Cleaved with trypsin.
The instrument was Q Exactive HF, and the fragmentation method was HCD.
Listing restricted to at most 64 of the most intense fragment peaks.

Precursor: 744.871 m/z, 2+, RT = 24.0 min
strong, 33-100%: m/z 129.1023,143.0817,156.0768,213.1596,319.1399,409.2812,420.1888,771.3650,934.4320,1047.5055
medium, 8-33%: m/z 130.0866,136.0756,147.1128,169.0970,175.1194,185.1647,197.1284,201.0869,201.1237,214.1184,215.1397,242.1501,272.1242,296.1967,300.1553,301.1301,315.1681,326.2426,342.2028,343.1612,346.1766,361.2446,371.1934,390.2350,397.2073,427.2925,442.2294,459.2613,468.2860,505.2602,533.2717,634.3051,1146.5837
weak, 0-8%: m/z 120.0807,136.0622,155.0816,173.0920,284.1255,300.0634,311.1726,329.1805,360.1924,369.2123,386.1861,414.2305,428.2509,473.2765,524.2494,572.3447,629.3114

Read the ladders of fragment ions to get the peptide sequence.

From precursor m/z 744.871 and charge 2+, the neutral mass comes to 1487.727 Da.

y ladder from the C-terminus, baseline water + proton = 19.018:
y1 147.1128: +128.0950 = K
y? 390.2350: +243.1222 = a gap consistent with D + K, or R + S
y? 505.2602: +115.0252 = D
y? 634.3051: +129.0449 = E
y? 771.3650: +137.0599 = H
y? 934.4320: +163.0670 = Y
y? 1047.5055: +113.0735 = L/I
y? 1146.5837: +99.0782 = V
Delta (MH+ - last y): 342.15 = unidentified residues

With a proton (1.007) as the starting point, the b ladder from the N-terminus reads:
b2 143.0817: +142.0744 = tentatively A + A
b3 214.1184: +71.0367 = A
b4 343.1612: +129.0428 = E
b5 442.2294: +99.0682 = V

Partial sequence: {142.0744}AEVLYHED{243.1222}K. Mass does not tell L from I, so L stands for either.

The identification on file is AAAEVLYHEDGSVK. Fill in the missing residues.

142.0744: AA, 142.074 by calculation
243.1222: GSV, 243.122 by calculation
The whole peptide comes to 1487.726 Da, against 1487.727 measured.

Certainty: 99%
Peak identities: y1 at 147.1128; y4 at 390.2350; y5 at 505.2602; y6 at 634.3051; y7 at 771.3650; y7++ at 386.1861; y8 at 934.4320; y9 at 1047.5055; y10 at 1146.5837; b2 at 143.0817; b3 at 214.1184; b4 at 343.1612; b5 at 442.2294; y1-H2O at 129.1023; y1-NH3 at 130.0866; y11-H2O++ at 629.3114; a4 at 315.1681; int. AAE at 272.1242; int. AEV at 300.1553; int. EVL at 342.2028; int. AAEV at 371.1934; Imm-Y at 136.0756